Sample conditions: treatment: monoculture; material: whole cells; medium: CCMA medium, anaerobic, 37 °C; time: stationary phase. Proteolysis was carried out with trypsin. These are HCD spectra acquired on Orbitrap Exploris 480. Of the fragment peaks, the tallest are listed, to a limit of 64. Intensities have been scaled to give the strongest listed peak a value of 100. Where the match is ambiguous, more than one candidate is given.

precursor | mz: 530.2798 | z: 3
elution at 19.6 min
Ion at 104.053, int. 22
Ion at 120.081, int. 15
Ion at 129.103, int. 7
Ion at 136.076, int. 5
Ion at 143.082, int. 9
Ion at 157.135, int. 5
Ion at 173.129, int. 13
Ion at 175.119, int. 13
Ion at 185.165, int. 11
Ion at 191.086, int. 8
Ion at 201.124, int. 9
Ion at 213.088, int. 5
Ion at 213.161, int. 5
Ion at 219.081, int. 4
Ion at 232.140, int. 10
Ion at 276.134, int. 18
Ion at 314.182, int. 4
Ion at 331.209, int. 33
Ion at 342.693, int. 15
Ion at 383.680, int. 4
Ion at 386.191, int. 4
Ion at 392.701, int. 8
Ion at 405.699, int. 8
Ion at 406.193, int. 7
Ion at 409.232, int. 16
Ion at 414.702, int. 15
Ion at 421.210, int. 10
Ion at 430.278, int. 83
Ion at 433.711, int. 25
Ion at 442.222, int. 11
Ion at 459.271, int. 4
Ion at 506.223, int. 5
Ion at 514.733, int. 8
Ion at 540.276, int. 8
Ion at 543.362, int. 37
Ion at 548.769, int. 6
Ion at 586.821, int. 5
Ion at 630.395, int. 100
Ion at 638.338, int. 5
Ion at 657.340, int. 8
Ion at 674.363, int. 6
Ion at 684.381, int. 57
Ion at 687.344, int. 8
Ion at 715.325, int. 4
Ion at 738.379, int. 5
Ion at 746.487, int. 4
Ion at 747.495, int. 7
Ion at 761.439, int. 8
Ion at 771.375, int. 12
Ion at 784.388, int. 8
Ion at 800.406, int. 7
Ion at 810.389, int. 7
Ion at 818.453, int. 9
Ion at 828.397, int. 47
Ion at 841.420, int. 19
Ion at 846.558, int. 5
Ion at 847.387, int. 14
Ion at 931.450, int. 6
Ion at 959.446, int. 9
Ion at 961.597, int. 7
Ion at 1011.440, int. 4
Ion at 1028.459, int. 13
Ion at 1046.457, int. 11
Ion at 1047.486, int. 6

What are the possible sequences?
LDRNTGNGMSIVVGR
How sure: very strong, 99%

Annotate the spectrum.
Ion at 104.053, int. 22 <immonium M>
Ion at 120.081, int. 15 <unknown>
Ion at 129.103, int. 7 <unknown>
Ion at 136.076, int. 5 <unknown>
Ion at 143.082, int. 9 <unknown>
Ion at 157.135, int. 5 <unknown>
Ion at 173.129, int. 13 <unknown>
Ion at 175.119, int. 13 <y1+>
Ion at 185.165, int. 11 <int(IV-CO)>
Ion at 191.086, int. 8 <unknown>
Ion at 201.124, int. 9 <a2+>
Ion at 213.088, int. 5 <unknown>
Ion at 213.161, int. 5 <int(IV)>
Ion at 219.081, int. 4 <unknown>
Ion at 232.140, int. 10 <y2+>
Ion at 276.134, int. 18 <unknown>
Ion at 314.182, int. 4 <y3-NH3+>
Ion at 331.209, int. 33 <y3+>
Ion at 342.693, int. 15 <unknown>
Ion at 383.680, int. 4 <unknown>
Ion at 386.191, int. 4 <b7++>
Ion at 392.701, int. 8 <unknown>
Ion at 405.699, int. 8 <b8-H2O++>
Ion at 406.193, int. 7 <b8-NH3++>
Ion at 409.232, int. 16 <unknown>
Ion at 414.702, int. 15 <b8++>
Ion at 421.210, int. 10 <unknown>
Ion at 430.278, int. 83 <y4+>
Ion at 433.711, int. 25 <unknown>
Ion at 442.222, int. 11 <unknown>
Ion at 459.271, int. 4 <unknown>
Ion at 506.223, int. 5 <unknown>
Ion at 514.733, int. 8 <b10-H2O++>
Ion at 540.276, int. 8 <unknown>
Ion at 543.362, int. 37 <y5+>
Ion at 548.769, int. 6 <unknown>
Ion at 586.821, int. 5 <unknown>
Ion at 630.395, int. 100 <y6+>
Ion at 638.338, int. 5 <unknown>
Ion at 657.340, int. 8 <unknown>
Ion at 674.363, int. 6 <unknown>
Ion at 684.381, int. 57 <unknown>
Ion at 687.344, int. 8 <unknown>
Ion at 715.325, int. 4 <unknown>
Ion at 738.379, int. 5 <y14++>
Ion at 746.487, int. 4 <unknown>
Ion at 747.495, int. 7 <unknown>
Ion at 761.439, int. 8 <y7+>
Ion at 771.375, int. 12 <b7+>
Ion at 784.388, int. 8 <unknown>
Ion at 800.406, int. 7 <a8+>
Ion at 810.389, int. 7 <b8-H2O+>
Ion at 818.453, int. 9 <y8+>
Ion at 828.397, int. 47 <b8+>
Ion at 841.420, int. 19 <unknown>
Ion at 846.558, int. 5 <unknown>
Ion at 847.387, int. 14 <unknown>
Ion at 931.450, int. 6 <unknown>
Ion at 959.446, int. 9 <b9+>
Ion at 961.597, int. 7 <unknown>
Ion at 1011.440, int. 4 <unknown>
Ion at 1028.459, int. 13 <b10-H2O+>
Ion at 1046.457, int. 11 <unknown>
Ion at 1047.486, int. 6 <unknown>
Likely interfering peptide: SMGPFMPHR, charge 2, m/z 530.25; its peaks: 219.081: b2+ | 409.232: y3+ | 540.276: y4+ | 687.344: y5+ | 784.388: y6+ | 841.420: y7+